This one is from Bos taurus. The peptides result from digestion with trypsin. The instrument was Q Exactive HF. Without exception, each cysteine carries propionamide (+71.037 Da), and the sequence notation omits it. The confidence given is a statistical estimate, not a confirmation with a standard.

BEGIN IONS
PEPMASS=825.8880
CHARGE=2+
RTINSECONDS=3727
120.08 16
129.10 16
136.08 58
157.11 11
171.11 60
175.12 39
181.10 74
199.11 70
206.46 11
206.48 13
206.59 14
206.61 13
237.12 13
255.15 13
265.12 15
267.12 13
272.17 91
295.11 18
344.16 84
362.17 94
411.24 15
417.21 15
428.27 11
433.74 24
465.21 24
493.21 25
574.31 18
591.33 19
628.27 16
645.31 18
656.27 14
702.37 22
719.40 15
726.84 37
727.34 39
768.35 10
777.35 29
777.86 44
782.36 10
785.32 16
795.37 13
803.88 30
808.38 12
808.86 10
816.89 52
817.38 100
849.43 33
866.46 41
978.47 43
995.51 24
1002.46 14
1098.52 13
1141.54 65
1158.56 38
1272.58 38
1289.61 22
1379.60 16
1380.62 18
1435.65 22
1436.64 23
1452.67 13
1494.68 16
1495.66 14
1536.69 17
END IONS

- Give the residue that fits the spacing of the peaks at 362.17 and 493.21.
  Gap of 131.04 observed, consistent with residue mass 131.04 for methionine (M).

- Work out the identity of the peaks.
  y1	175.12
y2	272.17
y3	428.27
y4	591.33
y5	719.40
y6	866.46
y6^2	433.74
y7	995.51
y8	1158.56
y9	1289.61
y9^2	645.31
y10	1452.67
y10^2	726.84
y11^2	777.35
b2	199.11
b3	362.17
b4	493.21
b5	656.27
b6	785.32
b10	1379.60
y1-H2O	157.11
y2-NH3	255.15
y3-NH3	411.24
y4-NH3	574.31
y5-NH3	702.37
y6-NH3	849.43
y7-NH3	978.47
y8-NH3	1141.54
y9-NH3	1272.58
y10-NH3	1435.65
y11-NH3	1536.69
y11-H2O^2	768.35
b2-H2O	181.10
b3-H2O	344.16
a2	171.11
a4	465.21
a5	628.27
p-H2O^2	816.89
p-NH3^2	817.38
int TY-CO	237.12
int TY	265.12
int YM-CO	267.12
int YM	295.11
immonium F	120.08
immonium Y	136.08
y10^2 iso1	727.34
y10-NH3 iso1	1436.64

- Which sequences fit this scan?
  PTYMYEFQYRPR
Estimated confidence: 0.99

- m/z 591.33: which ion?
  Peak at m/z 591.33, assigned y4: the last 4 residues (YRPR), charge 1+.